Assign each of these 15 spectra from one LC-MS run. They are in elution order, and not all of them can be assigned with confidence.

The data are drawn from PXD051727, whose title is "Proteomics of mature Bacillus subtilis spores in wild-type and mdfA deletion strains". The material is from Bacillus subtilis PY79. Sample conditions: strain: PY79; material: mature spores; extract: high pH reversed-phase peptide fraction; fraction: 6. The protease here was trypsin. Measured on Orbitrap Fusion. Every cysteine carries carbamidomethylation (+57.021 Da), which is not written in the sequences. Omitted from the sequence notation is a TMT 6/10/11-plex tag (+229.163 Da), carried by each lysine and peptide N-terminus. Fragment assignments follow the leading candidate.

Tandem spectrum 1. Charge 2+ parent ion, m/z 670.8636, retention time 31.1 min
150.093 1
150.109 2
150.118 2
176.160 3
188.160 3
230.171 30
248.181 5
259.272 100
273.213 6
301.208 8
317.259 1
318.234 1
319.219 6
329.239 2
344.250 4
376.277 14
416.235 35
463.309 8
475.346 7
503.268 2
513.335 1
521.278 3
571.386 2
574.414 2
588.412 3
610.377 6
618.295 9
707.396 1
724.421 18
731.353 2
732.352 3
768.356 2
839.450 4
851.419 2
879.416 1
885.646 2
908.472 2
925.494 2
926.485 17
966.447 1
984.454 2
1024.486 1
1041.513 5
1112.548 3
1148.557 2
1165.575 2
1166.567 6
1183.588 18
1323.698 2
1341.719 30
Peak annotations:
- y1 +K, 376.277
- y2 +S, 463.309
- y3 +F, 610.377
- y4 +N, 724.421
- y6 +SN, 925.494
- b1 +A, 301.208
- b2 +N[+0.9840], 416.235
- b3 +S, 503.268
- b5 +NN, 731.353
- y4-NH3, 707.396
- y6-NH3, 908.472
- a1, 273.213
- tag ion, 230.171
Suggested sequence: AN[+0.9840]SNNFSK (98%)
Protein: Small, acid-soluble spore protein gamma-type (sspE, P07784)

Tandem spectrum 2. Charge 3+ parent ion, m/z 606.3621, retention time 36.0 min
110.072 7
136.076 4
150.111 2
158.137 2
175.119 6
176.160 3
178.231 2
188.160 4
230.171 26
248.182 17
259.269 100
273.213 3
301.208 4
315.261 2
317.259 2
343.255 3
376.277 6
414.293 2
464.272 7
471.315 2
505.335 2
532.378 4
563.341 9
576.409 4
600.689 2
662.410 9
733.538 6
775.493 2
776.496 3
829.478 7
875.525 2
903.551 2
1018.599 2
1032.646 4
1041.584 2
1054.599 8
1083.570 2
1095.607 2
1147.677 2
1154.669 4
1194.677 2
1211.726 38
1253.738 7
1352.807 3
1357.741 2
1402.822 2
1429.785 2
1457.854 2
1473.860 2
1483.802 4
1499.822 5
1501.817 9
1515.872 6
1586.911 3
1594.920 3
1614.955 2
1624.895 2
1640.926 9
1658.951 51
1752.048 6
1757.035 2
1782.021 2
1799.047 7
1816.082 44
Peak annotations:
- y1 +R, 175.119
- y2 +K, 532.378
- b1 +A, 301.208
- b2 +Y, 464.272
- b3 +V, 563.341
- b4 +V, 662.410
- b5 +L, 775.493
- b6 +Q, 903.551
- a1, 273.213
- imm. H, 110.072
- imm. Y, 136.076
- tag ion, 230.171
- b5 13C, 776.496
Suggested sequence: AYVVLQNHEKR with an M+2 precursor (65%); else AYVVLQN[+0.9840]HEKR with an M+1 precursor (25%)
The 1 Da shift has two readings: isotope or deamidation.
Protein: Uncharacterized acyl--CoA ligase YtcI (ytcI, C0SPB0)

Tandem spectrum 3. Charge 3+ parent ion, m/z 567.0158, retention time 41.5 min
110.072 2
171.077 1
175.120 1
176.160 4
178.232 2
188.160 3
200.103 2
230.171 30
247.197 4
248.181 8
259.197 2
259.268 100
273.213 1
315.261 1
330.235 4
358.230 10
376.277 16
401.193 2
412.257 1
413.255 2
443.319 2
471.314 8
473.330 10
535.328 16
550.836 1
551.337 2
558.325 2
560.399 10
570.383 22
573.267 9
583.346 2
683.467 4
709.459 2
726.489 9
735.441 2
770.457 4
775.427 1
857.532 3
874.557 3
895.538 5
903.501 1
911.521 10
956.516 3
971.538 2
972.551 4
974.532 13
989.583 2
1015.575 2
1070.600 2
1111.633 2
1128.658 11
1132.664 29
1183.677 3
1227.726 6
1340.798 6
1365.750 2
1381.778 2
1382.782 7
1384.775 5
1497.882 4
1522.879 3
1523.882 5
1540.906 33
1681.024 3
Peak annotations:
- y1 +K, 376.277
- y2 +P, 473.330
- y4 +RP, 726.489
- y7 +SSD, 1015.575
- y9 +VI, 1227.726
- b1 +Q, 358.230
- b2 +I, 471.314
- b3 +V, 570.383
- b4 +I, 683.467
- b6 +SS, 857.532
- b7 +D, 972.551
- b8 +R, 1128.658
- y4-NH3, 709.459
- y5-H2O++, 412.257
- y6-NH3, 911.521
- b8-NH3, 1111.633
- a1, 330.235
- a2, 443.319
- tag ion, 230.171
Suggested sequence: QIVISSDRPPK with an M+1 precursor (99%)
Protein: Chromosomal replication initiator protein DnaA (dnaA, P05648)

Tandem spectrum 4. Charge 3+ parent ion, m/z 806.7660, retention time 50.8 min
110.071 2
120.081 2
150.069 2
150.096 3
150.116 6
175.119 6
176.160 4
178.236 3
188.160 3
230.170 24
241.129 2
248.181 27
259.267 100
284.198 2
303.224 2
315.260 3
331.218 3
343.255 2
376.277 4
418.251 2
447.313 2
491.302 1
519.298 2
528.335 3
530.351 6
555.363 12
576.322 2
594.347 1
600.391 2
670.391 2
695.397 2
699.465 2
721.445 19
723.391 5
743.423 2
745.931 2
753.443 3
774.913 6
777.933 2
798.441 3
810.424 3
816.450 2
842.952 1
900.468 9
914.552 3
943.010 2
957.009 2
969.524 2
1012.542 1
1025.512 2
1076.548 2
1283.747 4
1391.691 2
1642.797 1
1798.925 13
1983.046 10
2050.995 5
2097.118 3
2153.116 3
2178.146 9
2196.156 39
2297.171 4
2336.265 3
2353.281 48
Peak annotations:
- y1 +R, 175.119
- b1 +T, 331.218
- b2 +S, 418.251
- b3 +T, 519.298
- b4 +G, 576.322
- b5 +F, 723.391
- b6 +S, 810.424
- b9 +TGG, 1025.512
- b12++ +ATK, 777.933
- b14 +ED, 1798.925
- b16 +IA, 1983.046
- y5-CH4SO, 555.363
- y6-CH4SO, 670.391
- a1, 303.224
- a3, 491.302
- a5, 695.397
- imm. F, 120.081
- tag ion, 230.170
Suggested sequence: TSTGFSTGGATKEDIALM[+15.9949]R with an M+1 precursor (90%)
Protein: Deoxyribose-phosphate aldolase (deoC, P39121)

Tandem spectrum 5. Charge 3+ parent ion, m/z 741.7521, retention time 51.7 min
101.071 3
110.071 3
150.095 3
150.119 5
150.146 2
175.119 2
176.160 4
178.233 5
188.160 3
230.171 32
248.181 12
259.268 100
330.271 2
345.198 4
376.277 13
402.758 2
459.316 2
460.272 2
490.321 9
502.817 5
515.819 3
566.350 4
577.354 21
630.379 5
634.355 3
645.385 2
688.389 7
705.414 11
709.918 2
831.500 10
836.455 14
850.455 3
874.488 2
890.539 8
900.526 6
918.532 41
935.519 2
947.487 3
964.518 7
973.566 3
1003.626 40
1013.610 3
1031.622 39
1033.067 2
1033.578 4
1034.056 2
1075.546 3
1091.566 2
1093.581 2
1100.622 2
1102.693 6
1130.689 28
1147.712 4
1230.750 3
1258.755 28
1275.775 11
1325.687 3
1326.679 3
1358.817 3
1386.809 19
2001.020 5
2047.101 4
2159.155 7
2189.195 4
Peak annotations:
- y1 +K, 376.277
- y2 +N, 490.321
- y3 +S, 577.354
- y4 +Q, 705.414
- y5 +M, 836.455
- y6 +Q, 964.518
- b1 +D, 345.198
- b3 +KE, 831.500
- b4 +S, 918.532
- b5 +I, 1031.622
- b6 +V, 1130.689
- b7 +Q, 1258.755
- b8 +Q, 1386.809
- y4-NH3, 688.389
- y6-NH3, 947.487
- y7-NH3, 1075.546
- b4-H2O, 900.526
- b5-H2O, 1013.610
- a4, 890.539
- a5, 1003.626
- a6, 1102.693
- a7, 1230.750
- a8, 1358.817
- imm. Q, 101.071
- tag ion, 230.171
Suggested sequence: DKESIVQQMQSNK with an M+1 precursor (99%)
Protein: UDP-N-acetylenolpyruvoylglucosamine reductase (murB, P18579)

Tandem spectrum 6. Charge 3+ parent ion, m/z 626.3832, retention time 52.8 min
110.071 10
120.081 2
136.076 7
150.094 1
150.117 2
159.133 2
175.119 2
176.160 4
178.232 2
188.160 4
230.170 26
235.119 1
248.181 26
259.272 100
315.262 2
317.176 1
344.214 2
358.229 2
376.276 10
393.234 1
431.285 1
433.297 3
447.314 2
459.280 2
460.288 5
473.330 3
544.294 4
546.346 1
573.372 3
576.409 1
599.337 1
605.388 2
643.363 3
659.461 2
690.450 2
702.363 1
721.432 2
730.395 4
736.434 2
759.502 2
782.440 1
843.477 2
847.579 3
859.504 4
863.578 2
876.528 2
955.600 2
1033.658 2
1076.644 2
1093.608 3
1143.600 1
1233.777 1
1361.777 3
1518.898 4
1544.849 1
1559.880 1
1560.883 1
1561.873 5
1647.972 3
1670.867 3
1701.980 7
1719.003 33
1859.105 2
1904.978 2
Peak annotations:
- y1 +K, 376.276
- y3 +NK, 847.579
- y4 +W, 1033.658
- y6 +SI, 1233.777
- y9 +GEV, 1518.898
- b1 +Q, 358.229
- b3 +GE, 544.294
- b4 +V, 643.363
- b5 +S, 730.395
- b6 +I, 843.477
- b8 +WN, 1143.600
- tag ion, 230.170
Suggested sequence: QGEVSIWNKK with an M+1 precursor (90%)
Protein: Dihydrolipoyllysine-residue acetyltransferase component of acetoin cleaving system (acoC, O31550)

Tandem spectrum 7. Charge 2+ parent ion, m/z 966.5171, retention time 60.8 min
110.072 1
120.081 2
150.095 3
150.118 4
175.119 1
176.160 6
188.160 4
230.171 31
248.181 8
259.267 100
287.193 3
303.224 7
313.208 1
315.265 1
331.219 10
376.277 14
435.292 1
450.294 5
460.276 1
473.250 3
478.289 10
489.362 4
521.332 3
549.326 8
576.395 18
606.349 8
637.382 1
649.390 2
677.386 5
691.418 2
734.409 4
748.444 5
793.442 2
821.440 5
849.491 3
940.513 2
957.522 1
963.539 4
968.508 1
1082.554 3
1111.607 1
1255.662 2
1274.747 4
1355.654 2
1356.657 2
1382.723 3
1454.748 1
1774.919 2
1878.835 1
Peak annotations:
- y1 +K, 376.277
- y2 +L, 489.362
- y3 +S, 576.395
- y4 +D, 691.418
- y5 +G, 748.444
- y6 +T, 849.491
- y7 +N, 963.539
- y12, 1382.723
- b1 +T, 331.219
- b2 +F, 478.289
- b3 +A, 549.326
- b4 +G, 606.349
- b5 +A, 677.386
- b6 +G, 734.409
- b7 +S, 821.440
- b8 +F, 968.508
- b9 +N, 1082.554
- b12 +TGD, 1355.654
- b2-H2O, 460.276
- a1, 303.224
- a2, 450.294
- a3, 521.332
- a5, 649.390
- a7, 793.442
- a8, 940.513
- imm. F, 120.081
- tag ion, 230.171
- b12 13C, 1356.657
Suggested sequence: TFAGAGSFNTGDSLK with an M+1 precursor (99%)
Protein: Probable spore germination protein GerPA (gerPA, O06721)

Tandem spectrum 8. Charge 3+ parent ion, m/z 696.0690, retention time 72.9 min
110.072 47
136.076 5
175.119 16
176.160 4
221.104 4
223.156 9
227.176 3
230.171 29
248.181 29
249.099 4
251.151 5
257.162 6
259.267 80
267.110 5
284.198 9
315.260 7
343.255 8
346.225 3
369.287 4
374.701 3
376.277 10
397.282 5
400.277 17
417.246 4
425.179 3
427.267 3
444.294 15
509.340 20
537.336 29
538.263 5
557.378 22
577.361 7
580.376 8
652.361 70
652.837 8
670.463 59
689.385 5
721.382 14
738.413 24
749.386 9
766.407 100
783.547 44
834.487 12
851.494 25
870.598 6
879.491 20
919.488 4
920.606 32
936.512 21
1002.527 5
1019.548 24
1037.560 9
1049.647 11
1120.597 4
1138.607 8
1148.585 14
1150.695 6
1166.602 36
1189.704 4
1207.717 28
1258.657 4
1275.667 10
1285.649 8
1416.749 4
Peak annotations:
- y1 +R, 175.119
- y4 +GLV, 444.294
- y5 +L, 557.378
- y6 +L, 670.463
- y7 +I, 783.547
- y8 +H, 920.606
- y9 +E, 1049.647
- y10 +T, 1150.695
- y11 +G, 1207.717
- b1 +L, 343.255
- b2 +G, 400.277
- b3 +H, 537.336
- b4 +N[+0.9840], 652.361
- b5 +N, 766.407
- b6 +I, 879.491
- b7 +G, 936.512
- b8 +T, 1037.560
- b9 +E, 1166.602
- b11 +HI, 1416.749
- y2-NH3, 257.162
- y4-NH3, 427.267
- y11-H2O, 1189.704
- b5-NH3, 749.386
- b5-H2O++, 374.701
- b7-NH3, 919.488
- b8-H2O, 1019.548
- b9-H2O, 1148.585
- b10-H2O, 1285.649
- a1, 315.260
- a3, 509.340
- a5, 738.413
- a6, 851.494
- a9, 1138.607
- internal-HI-CO, 223.156
- internal-IL, 227.176
- internal-EH-H2O, 249.099
- internal-HI, 251.151
- internal-EH, 267.110
- internal-LLG, 284.198
- internal-ILLG, 397.282
- internal-GTEH, 425.179
- imm. H, 110.072
- tag ion, 230.171
Suggested sequence: LGHN[+0.9840]NIGTEHILLGLVR (95%)
Protein: Negative regulator of genetic competence ClpC/MecB (clpC, P37571)

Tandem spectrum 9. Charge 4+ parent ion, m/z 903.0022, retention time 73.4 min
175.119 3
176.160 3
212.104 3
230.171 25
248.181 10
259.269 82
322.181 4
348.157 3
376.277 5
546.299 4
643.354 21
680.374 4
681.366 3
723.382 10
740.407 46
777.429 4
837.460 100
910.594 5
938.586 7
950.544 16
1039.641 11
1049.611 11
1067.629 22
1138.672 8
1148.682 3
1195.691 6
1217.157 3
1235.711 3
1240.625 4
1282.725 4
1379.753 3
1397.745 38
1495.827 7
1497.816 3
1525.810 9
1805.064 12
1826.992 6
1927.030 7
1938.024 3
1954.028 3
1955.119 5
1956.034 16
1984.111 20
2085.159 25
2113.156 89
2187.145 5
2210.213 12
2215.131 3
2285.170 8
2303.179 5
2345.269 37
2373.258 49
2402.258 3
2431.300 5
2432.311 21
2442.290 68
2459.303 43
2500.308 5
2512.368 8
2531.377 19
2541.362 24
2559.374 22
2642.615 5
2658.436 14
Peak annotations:
- y1 +R, 175.119
- y5, 546.299
- y6 +P, 643.354
- y6++, 322.181
- y7 +P, 740.407
- y8 +P, 837.460
- y9 +I, 950.544
- y10 +V, 1049.611
- y11 +V, 1148.682
- y12 +S, 1235.711
- y14 +PY, 1495.827
- y22, 2541.362
- b4, 938.586
- b5 +E, 1067.629
- b6 +A, 1138.672
- b7 +G, 1195.691
- b8 +S, 1282.725
- b9 +D, 1397.745
- b10 +Q, 1525.810
- b12 +TK, 1984.111
- b13 +E, 2113.156
- b14 +P, 2210.213
- b15 +Y, 2373.258
- b17 +SV, 2559.374
- b18 +V, 2658.436
- y7-NH3, 723.382
- b16-H2O, 2442.290
- a4, 910.594
- a5, 1039.641
- a10, 1497.816
- a13, 2085.159
- a15, 2345.269
- a17, 2531.377
- internal-PN, 212.104
- internal-FEA, 348.157
- tag ion, 230.171
Suggested sequence: GKFFEAGSDQTKEPYSVVIPPPNVTGR with an M+1 precursor (99%)
Protein: Valine--tRNA ligase (valS, Q05873)

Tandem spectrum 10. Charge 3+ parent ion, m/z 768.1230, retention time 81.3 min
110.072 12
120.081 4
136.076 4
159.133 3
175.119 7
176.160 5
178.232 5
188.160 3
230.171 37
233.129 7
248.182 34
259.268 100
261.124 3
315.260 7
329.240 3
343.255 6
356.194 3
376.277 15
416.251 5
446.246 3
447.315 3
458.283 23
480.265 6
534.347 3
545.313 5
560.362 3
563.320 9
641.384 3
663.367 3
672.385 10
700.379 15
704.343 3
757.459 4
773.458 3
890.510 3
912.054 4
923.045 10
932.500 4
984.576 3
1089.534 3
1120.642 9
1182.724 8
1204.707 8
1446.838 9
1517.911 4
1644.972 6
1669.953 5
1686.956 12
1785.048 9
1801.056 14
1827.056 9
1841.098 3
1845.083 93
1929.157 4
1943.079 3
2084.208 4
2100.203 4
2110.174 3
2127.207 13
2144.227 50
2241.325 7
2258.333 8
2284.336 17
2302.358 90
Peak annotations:
- y1 +R, 175.119
- y7, 757.459
- y11, 1182.724
- y15, 1845.083
- y15++, 923.045
- b1 +I, 343.255
- b2 +D, 458.283
- b6, 1120.642
- b9 +VVQ, 1446.838
- b10++ +V, 773.458
- b11 +V, 1644.972
- y3-NH3, 356.194
- y15-H2O, 1827.056
- y16-NH3, 1943.079
- b13-H2O, 1841.098
- a1, 315.260
- precursor, 2302.358
- internal-DPAK, 641.384
- internal-PAKD[+21.9819], 663.367
- tag ion, 230.171
Suggested sequence: IDPAKDVVQVVITAPTR with a sodium ion in place of a proton (+21.982 Da) (unlocalised) (90%)
Protein: DEAD-box ATP-dependent RNA helicase CshB (cshB, P54475)

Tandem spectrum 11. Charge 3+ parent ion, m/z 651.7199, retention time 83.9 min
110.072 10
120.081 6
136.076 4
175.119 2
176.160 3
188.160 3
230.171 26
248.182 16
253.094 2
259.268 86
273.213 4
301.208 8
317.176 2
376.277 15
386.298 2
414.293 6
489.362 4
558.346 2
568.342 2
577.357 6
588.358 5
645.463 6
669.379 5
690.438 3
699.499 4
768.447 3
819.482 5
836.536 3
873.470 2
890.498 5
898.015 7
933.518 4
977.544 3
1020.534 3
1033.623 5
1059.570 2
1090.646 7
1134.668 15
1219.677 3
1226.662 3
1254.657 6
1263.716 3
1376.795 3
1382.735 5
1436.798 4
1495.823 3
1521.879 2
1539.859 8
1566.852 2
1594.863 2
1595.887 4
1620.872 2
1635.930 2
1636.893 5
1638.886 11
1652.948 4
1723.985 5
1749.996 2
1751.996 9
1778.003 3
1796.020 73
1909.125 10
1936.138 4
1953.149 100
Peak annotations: nothing assigned
Suggested sequence: none found

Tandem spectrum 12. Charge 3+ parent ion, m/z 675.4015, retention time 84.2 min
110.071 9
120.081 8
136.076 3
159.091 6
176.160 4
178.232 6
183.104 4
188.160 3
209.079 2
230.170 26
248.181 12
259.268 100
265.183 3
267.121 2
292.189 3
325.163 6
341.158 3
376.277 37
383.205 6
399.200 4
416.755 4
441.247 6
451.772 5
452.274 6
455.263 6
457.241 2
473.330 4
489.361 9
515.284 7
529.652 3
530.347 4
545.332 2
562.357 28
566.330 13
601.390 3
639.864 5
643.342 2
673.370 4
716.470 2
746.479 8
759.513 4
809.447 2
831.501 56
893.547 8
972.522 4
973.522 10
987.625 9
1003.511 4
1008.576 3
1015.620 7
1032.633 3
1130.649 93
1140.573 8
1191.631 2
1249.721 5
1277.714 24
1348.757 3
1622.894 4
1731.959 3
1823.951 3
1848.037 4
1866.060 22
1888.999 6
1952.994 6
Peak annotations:
- y1 +K, 376.277
- y2 +W, 562.357
- y4 +AL, 746.479
- y5 +F, 893.547
- y6 +D, 1008.576
- b2 +KE, 716.470
- b3 +D, 831.501
- b4++ +A, 451.772
- b5 +L, 1015.620
- b6 +D, 1130.649
- b7 +F, 1277.714
- b8 +A, 1348.757
- y2-NH3, 545.332
- a5, 987.625
- a7, 1249.721
- imm. F, 120.081
- imm. W, 159.091
- tag ion, 230.170
- b4++ 13C, 452.274
Suggested sequence: KEDALDFALWK with an M+1 precursor (99%)
Protein: Cysteine--tRNA ligase (cysS, Q06752)

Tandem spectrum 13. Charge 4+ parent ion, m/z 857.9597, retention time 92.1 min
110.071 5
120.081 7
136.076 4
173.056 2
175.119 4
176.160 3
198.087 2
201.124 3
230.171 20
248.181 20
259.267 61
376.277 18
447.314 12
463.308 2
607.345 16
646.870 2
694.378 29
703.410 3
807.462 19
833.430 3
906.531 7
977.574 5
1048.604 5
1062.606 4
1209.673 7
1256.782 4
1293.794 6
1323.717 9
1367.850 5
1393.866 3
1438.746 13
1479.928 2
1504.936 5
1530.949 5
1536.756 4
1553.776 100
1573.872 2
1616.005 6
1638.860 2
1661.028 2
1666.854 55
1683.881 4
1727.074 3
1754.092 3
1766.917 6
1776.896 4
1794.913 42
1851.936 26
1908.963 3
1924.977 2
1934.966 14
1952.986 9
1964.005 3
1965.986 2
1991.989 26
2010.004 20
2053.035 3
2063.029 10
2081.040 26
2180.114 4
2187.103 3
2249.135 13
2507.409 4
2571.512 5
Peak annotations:
- y1 +K, 376.277
- y2 +A, 447.314
- y3 +C, 607.345
- y4 +S, 694.378
- y5 +L, 807.462
- y6 +V, 906.531
- y7 +A, 977.574
- y8 +A, 1048.604
- b5, 1062.606
- b6 +F, 1209.673
- b7 +N, 1323.717
- b8 +D, 1438.746
- b9 +D, 1553.776
- b10 +I, 1666.854
- b11 +Q, 1794.913
- b12 +G, 1851.936
- b13 +T, 1952.986
- b14 +G, 2010.004
- b15 +A, 2081.040
- b16 +V, 2180.114
- b9-NH3, 1536.756
- b11-H2O, 1776.896
- b13-H2O, 1934.966
- b14-H2O, 1991.989
- b15-H2O, 2063.029
- b17-H2O, 2249.135
- a10, 1638.860
- a11, 1766.917
- a13, 1924.977
- internal-SL, 201.124
- imm. F, 120.081
- tag ion, 230.171
Suggested sequence: DKVCTFNDDIQGTGAVSLAAVLSCAK with an M+1 precursor (99%)
Protein: NAD-dependent malic enzyme 3 (malS, O34389)

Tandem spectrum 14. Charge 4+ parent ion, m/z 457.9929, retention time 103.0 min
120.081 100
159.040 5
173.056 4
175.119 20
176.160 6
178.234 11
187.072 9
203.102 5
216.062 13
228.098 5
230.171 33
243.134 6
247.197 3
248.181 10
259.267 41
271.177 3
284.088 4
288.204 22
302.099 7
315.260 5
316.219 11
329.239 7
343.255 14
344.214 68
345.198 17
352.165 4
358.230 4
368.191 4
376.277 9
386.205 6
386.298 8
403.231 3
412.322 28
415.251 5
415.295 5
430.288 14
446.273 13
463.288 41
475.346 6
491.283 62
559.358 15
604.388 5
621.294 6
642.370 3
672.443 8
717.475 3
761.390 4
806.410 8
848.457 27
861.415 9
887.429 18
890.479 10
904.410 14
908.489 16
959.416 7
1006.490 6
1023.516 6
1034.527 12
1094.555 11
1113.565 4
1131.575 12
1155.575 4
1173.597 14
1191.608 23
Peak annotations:
- y1 +R, 175.119
- y2 +L, 288.204
- y3 +D, 403.231
- y8, 1023.516
- y9 +A, 1094.555
- y10 +P, 1191.608
- b1 +N, 344.214
- b2 +F, 491.283
- b6, 959.416
- y2-NH3, 271.177
- y3-NH3, 386.205
- y8-NH3, 1006.490
- y10-H2O, 1173.597
- a1, 316.219
- a2, 463.288
- imm. F, 120.081
- tag ion, 230.171
Suggested sequence: NFFPADLQLIDLR plus a calcium ion in place of two protons (+37.947 Da), site not determined (90%)
Protein: Putative sporulation hydrolase CotR (cotR, O06996)

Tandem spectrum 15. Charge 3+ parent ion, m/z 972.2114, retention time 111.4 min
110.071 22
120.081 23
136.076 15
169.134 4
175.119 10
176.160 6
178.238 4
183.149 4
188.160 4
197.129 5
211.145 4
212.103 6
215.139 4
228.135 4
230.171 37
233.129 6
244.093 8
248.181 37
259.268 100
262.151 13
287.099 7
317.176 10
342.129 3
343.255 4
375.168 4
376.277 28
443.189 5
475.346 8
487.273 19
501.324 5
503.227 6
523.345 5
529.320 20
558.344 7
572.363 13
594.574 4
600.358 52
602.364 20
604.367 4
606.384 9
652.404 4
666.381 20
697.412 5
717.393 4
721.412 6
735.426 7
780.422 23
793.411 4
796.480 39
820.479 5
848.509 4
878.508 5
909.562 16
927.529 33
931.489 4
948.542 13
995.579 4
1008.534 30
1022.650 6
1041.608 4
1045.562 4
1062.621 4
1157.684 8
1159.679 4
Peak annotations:
- y1 +R, 175.119
- y5, 602.364
- y6 +D, 717.393
- y8 +PI, 927.529
- b3 +EAG, 487.273
- b4 +I, 600.358
- b5 +P, 697.412
- b6 +V, 796.480
- b7 +I, 909.562
- b8 +L, 1022.650
- a4, 572.363
- internal-PYN, 375.168
- internal-PYNQ, 503.227
- imm. F, 120.081
- imm. Y, 136.076
- tag ion, 230.171
Suggested sequence: EAGIPVILFNSPYNQLPIDSNIIR with an M+2 precursor (85%); else none of these (15%)
Protein: Putative nucleotidase YqfW (yqfW, P54480)